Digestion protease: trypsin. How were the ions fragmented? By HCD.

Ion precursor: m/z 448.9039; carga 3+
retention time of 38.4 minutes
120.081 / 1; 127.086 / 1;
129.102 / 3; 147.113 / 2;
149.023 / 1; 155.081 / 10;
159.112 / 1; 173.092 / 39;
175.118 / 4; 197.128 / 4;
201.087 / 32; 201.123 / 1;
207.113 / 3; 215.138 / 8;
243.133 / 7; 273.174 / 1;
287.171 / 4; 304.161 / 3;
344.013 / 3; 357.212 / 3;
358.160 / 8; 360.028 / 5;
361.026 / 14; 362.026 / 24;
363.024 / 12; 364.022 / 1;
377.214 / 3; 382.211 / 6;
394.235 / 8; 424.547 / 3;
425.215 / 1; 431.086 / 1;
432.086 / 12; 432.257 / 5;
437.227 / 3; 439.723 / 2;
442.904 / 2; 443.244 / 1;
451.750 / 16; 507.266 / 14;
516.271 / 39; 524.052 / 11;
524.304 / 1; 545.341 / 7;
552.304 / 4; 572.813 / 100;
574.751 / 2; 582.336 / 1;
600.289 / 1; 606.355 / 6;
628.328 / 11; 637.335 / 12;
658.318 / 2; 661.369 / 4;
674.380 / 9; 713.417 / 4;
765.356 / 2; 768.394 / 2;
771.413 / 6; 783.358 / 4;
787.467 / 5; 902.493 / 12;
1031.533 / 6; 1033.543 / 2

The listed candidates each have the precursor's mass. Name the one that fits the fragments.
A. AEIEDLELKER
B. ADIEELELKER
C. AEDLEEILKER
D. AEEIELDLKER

It's A: AEIEDLELKER. Ion matches (b and y): 15 for A, 9 for B, 10 for C and 10 for D.

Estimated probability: 99%
Ion assignments: a2 173.092; y1 175.118; b2 201.087; internal-EI-CO 215.138; internal-EI 243.133; y4 2+ 273.174; y2 304.161; internal-IED 358.160; y9 3+ 382.211; y6 2+ 394.235; y3 432.257; p-H2O 3+ 442.904; y7 2+ 451.750; y8-H2O 2+ 507.266; y8 2+ 516.271; y4 545.341; y9 2+ 572.813; y10-H2O 2+ 628.328; y10 2+ 637.335; y5 674.380; y6 787.467; y7 902.493; y8 1031.533